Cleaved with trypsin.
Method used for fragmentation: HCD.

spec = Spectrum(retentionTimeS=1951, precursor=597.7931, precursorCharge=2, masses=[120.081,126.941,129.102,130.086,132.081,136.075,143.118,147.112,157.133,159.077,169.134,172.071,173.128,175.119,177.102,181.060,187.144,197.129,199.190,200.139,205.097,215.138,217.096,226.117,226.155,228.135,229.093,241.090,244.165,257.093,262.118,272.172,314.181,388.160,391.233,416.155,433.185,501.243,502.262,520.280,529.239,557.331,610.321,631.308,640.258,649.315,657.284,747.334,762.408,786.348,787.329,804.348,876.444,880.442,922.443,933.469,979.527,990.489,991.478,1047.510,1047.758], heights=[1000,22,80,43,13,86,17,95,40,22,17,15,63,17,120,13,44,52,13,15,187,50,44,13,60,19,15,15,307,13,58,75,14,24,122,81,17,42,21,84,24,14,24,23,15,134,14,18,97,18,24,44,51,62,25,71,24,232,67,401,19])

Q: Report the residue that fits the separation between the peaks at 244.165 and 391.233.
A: The residue mass of phenylalanine (F) is 147.068, which matches the gap of 147.068.

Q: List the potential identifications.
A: FGGGNLEEFPK, firm

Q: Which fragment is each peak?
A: F immonium = 120.081 | y10 = 1047.510 | y2 = 244.165 | y9 = 990.489 | b2 = 205.097 | y5 = 649.315 | y3 = 391.233 | a2 = 177.102 | y6 = 762.408 | y1 = 147.112 | y4 = 520.280 | b5-NH3 = 416.155 | y1-H2O = 129.102 | y8 = 933.469 | y2-H2O = 226.155 | b3 = 262.118 | y7 = 876.444 | b8 = 804.348 | y1-NH3 = 130.086 | b8-NH3 = 787.329 | b6-NH3 = 529.239 | y5-H2O = 631.308 | y4-H2O = 502.262 | int. NL = 228.135 | b8-H2O = 786.348 | b5 = 433.185 | int. GGN = 229.093 | int. NL-CO = 200.139 | int. GN = 172.071

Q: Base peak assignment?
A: The peak at m/z 120.081 comes from F immonium, that is, the immonium ion of phenylalanine.

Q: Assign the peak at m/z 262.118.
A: The m/z 262.118 peak is b3, meaning the first 3 residues (FGG), charge 1+.

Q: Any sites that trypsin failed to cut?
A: No missed sites.